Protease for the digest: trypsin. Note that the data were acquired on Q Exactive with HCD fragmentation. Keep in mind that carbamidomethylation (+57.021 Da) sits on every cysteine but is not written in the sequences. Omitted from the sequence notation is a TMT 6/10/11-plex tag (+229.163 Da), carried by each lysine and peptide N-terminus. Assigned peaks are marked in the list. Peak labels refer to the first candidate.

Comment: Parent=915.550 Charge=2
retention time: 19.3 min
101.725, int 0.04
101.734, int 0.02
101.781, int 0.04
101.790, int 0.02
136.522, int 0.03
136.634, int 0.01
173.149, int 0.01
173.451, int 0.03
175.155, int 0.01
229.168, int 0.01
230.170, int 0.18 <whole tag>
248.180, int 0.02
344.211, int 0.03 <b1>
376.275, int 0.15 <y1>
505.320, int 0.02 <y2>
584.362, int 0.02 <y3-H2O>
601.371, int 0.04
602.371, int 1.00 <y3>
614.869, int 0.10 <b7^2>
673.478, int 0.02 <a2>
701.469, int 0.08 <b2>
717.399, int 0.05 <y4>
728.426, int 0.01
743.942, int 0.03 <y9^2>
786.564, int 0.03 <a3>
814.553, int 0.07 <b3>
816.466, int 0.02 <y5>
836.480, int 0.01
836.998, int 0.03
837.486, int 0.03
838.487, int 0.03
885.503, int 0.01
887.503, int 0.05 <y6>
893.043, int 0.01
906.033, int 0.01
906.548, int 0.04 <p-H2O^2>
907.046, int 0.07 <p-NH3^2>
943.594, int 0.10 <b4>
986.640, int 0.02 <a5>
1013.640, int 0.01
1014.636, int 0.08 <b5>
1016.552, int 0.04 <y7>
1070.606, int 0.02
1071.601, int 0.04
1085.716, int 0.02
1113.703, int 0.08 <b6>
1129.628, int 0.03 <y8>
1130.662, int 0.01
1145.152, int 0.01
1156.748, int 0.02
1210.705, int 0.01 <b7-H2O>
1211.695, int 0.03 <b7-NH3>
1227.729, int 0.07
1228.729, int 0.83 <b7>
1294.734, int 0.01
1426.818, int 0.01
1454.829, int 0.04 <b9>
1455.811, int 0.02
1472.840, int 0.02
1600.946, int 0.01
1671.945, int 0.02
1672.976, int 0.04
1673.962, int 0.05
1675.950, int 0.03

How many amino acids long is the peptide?
Residue count: 10.

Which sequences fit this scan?
1. NKIEAVDPEK	99%

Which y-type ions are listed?
y1, y2, y3, y4, y5, y6, y7, y8 and y9.

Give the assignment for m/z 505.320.
m/z 505.320 = y2; the last 2 residues (EK), charge 1+.

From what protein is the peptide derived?
MLP-like protein 43 (MLP43, Q9SSK5), residues 75 to 84.